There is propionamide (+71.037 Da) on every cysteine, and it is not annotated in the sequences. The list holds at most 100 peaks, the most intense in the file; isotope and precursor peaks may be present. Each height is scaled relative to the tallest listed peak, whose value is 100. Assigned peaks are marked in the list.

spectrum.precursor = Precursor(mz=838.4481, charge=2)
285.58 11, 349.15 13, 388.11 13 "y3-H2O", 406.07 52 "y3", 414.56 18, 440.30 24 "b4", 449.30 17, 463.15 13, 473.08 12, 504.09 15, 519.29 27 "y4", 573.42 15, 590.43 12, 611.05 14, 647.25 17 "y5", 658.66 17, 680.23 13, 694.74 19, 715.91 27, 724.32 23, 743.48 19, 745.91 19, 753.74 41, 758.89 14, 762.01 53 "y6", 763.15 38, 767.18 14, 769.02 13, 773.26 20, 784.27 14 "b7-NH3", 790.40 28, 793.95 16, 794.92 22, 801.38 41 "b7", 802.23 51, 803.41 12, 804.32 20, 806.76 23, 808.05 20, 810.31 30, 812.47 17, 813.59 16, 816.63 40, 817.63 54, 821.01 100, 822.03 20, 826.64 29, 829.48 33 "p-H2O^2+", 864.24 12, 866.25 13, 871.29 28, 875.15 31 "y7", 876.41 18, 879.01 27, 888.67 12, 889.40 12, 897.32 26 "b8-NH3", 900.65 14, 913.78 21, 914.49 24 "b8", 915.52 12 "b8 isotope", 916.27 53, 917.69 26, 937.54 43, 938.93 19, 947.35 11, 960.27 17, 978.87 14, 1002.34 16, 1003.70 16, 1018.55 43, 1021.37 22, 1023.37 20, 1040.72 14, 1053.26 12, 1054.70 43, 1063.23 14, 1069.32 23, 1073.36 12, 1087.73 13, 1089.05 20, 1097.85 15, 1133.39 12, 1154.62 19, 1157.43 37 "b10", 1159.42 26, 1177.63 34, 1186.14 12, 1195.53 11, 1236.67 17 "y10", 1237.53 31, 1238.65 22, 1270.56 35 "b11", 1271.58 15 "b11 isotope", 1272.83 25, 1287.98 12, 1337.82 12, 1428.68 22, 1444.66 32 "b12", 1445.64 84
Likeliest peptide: NLLVTM[Oxidation]LIDQLCGR, probability 99%
Calculated mass: 1674.8797 Da
Share of listed intensity explained: 21%
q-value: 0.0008
Protein match: Acetyl-CoA carboxylase 1 (Acaca, Q5SWU9)
Protein positions: 1037-1050
Organism: Mus musculus
Precursor neutral mass: 1674.882 Da

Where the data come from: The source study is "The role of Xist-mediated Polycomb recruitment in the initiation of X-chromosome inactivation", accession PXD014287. Organism of origin: Mus musculus. Protease: trypsin. Instrument used: LTQ Orbitrap Velos. Fragment tolerance: 0.5 m/z.